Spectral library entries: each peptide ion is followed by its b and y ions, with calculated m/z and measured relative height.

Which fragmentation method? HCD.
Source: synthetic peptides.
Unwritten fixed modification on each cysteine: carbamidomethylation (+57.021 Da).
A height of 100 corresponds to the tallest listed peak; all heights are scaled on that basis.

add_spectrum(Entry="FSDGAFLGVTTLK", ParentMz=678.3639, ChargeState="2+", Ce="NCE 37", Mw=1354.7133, peaks=[(147.11, 30, "y1"), (235.11, 40, "b2"), (260.20, 33, "y2"), (350.13, 11, "b3"), (361.24, 45, "y3"), (407.16, 8, "b4"), (462.29, 87, "y4"), (478.19, 15, "b5"), (561.36, 17, "y5"), (618.38, 100, "y6"), (625.26, 2, "b6"), (731.47, 53, "y7"), (795.37, 1, "b8"), (878.53, 48, "y8"), (949.57, 10, "y9"), (1006.59, 19, "y10"), (1121.62, 20, "y11"), (1208.65, 13, "y12")])

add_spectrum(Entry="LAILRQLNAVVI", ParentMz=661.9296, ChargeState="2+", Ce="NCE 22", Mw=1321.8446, peaks=[(132.10, 2, "y1"), (185.13, 1, "b2"), (231.17, 47, "y2"), (298.21, 2, "b3"), (330.24, 3, "y3"), (401.28, 2, "y4"), (411.30, 1, "b4"), (461.80, 4, "b8^2"), (497.31, 70, "b9^2"), (515.32, 1, "y5"), (546.85, 100, "b10^2"), (567.40, 1, "b5"), (569.87, 1, "y10^2"), (596.38, 53, "b11^2"), (628.40, 1, "y6"), (695.46, 1, "b6"), (756.46, 1, "y7"), (808.54, 5, "b7"), (912.56, 1, "y8"), (922.58, 4, "b8"), (993.62, 17, "b9"), (1025.65, 1, "y9"), (1092.69, 48, "b10"), (1138.73, 1, "y10"), (1191.76, 3, "b11")])

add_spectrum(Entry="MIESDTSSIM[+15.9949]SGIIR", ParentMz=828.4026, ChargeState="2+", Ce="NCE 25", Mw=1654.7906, peaks=[(175.12, 19, "y1"), (245.13, 86, "b2"), (288.20, 23, "y2"), (374.17, 52, "b3"), (401.29, 7, "y3"), (458.31, 15, "y4"), (461.21, 16, "b4"), (540.79, 4, "y10^2"), (545.34, 32, "y5"), (576.23, 21, "b5"), (598.30, 3, "y11^2"), (641.82, 3, "y12^2"), (677.28, 21, "b6"), (692.38, 56, "y6"), (706.34, 37, "y13^2"), (762.88, 11, "y14^2"), (764.31, 6, "b7"), (805.46, 33, "y7"), (851.35, 3, "b8"), (892.49, 69, "y8"), (964.43, 4, "b9"), (979.52, 93, "y9"), (1080.57, 73, "y10"), (1111.46, 5, "b10"), (1195.60, 50, "y11"), (1255.52, 4, "b12"), (1282.63, 100, "y12"), (1368.60, 3, "b13"), (1411.67, 98, "y13"), (1481.69, 4, "b14"), (1524.76, 3, "y14")])

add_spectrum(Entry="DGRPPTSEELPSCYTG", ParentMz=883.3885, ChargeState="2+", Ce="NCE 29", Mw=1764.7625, peaks=[(177.09, 11, "y2"), (329.16, 13, "b3"), (340.15, 7, "y3"), (485.22, 9, "b9^2"), (500.18, 5, "y4"), (541.76, 8, "b10^2"), (587.21, 3, "y5"), (590.29, 9, "b11^2"), (684.27, 52, "y6"), (713.82, 7, "b13^2"), (795.35, 9, "b14^2"), (797.35, 5, "y7"), (797.36, 5, "y14^2"), (840.38, 6, "b8"), (845.87, 10, "b15^2"), (969.43, 31, "b9"), (1082.51, 100, "b10"), (1266.60, 9, "b12"), (1426.63, 7, "b13")])

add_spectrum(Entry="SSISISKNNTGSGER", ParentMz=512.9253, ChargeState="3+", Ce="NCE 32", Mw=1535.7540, peaks=[(175.07, 14, "b2"), (175.12, 11, "y1"), (181.10, 3, "y3^2"), (288.16, 6, "b3"), (304.16, 2, "y2"), (361.18, 3, "y3"), (375.19, 6, "b4"), (448.22, 8, "y4"), (505.24, 33, "y5"), (525.25, 46, "y10^2"), (581.79, 24, "y11^2"), (606.28, 10, "y6"), (617.31, 23, "b13^2"), (625.31, 100, "y12^2"), (681.85, 20, "y13^2"), (720.33, 12, "y7"), (725.37, 3, "y14^2"), (834.37, 22, "y8"), (962.47, 4, "y9"), (1049.50, 8, "y10")])